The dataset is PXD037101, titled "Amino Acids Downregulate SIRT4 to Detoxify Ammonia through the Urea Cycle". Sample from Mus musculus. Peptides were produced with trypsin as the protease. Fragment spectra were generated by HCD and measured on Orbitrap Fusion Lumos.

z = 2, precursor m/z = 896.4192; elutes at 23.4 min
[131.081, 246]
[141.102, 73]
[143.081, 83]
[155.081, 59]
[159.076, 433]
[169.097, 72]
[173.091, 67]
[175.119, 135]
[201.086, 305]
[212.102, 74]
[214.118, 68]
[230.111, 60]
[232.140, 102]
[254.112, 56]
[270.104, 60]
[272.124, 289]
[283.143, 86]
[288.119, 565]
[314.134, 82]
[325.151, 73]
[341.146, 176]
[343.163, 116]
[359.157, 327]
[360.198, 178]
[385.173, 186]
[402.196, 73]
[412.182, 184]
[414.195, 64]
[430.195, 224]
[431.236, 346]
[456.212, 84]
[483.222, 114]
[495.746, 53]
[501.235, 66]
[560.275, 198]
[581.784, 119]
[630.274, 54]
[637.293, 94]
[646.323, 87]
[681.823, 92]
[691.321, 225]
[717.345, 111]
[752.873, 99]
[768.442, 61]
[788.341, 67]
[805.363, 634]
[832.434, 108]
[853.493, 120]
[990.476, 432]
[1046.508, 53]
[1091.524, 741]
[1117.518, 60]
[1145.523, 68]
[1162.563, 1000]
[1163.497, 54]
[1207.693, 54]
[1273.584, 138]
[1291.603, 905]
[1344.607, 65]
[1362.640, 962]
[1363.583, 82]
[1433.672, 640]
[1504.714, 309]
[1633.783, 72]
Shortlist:
1. SAEAAAEATK[+57.0215]NMEAGAGR, high, 90%
Mods: carbamidomethylation on K10
Elemental formula: C70H118N24O29S
Share of listed intensity explained: 86%
Backbone bonds with an ion: 15 of 17
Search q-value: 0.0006
Stretches of unproven order: S1-A2, G15-A16
Assignments:
  131.081 a2
  143.081 int(AA)
  155.081 int(AT-H2O)
  159.076 b2
  173.091 int(AT)
  175.119 y1
  201.086 int(AE)
  214.118 int(AAA)
  232.140 y2
  254.112 int(AEA-H2O)
  270.104 b3-H2O
  272.124 int(AEA)
  288.119 b3
  341.146 b4-H2O
  343.163 int(AEAA)
  359.157 b4
  360.198 y4
  402.196 a5
  412.182 b5-H2O
  430.195 b5
  431.236 y5
  483.222 b6-H2O
  495.746 y9++
  501.235 b6
  560.275 y6
  581.784 y11++
  630.274 b7
  637.293 y12-H2O++
  681.823 y13++
  691.321 y7
  717.345 y14++
  788.341 y8-NH3
  805.363 y8
  990.476 y9
  1091.524 y10
  1145.523 y11-NH3
  1162.563 y11
  1273.584 y12-H2O
  1291.603 y12
  1362.640 y13
  1433.672 y14
  1504.714 y15